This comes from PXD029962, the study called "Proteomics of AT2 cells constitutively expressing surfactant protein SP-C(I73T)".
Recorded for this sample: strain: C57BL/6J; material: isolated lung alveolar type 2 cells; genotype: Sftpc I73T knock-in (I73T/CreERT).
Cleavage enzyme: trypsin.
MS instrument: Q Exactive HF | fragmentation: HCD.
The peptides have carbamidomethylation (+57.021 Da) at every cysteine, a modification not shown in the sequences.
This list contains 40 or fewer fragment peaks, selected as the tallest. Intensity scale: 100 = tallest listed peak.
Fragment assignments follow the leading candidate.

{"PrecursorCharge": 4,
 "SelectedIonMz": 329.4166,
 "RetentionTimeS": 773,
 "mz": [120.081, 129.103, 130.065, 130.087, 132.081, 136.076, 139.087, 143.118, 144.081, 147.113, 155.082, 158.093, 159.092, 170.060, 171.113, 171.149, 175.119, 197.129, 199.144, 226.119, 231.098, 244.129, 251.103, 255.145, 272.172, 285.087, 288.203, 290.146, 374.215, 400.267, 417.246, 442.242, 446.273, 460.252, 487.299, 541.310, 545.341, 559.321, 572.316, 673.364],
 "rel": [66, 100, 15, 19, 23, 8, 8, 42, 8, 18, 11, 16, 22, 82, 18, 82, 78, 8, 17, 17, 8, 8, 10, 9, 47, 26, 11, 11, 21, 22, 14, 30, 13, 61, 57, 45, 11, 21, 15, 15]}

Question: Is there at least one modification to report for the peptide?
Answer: Negative.

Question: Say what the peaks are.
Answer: 175.119 [y(1)], 272.172 [y(2)], 159.092 [imm. W], 400.267 [y(3)], 158.093 [y(1)-NH3], 572.316 [y(5)], 673.364 [y(6)], 255.145 [y(2)-NH3]

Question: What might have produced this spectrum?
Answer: WDPDKTGDKPR, high, 99%

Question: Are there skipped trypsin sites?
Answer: Total missed: 1 (after K5).

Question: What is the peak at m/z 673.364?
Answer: Ion: y(6). m/z: 673.364. Corresponds to the last 6 residues (TGDKPR), charge 1+.

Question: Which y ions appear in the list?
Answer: y1, y2, y3, y5 and y6.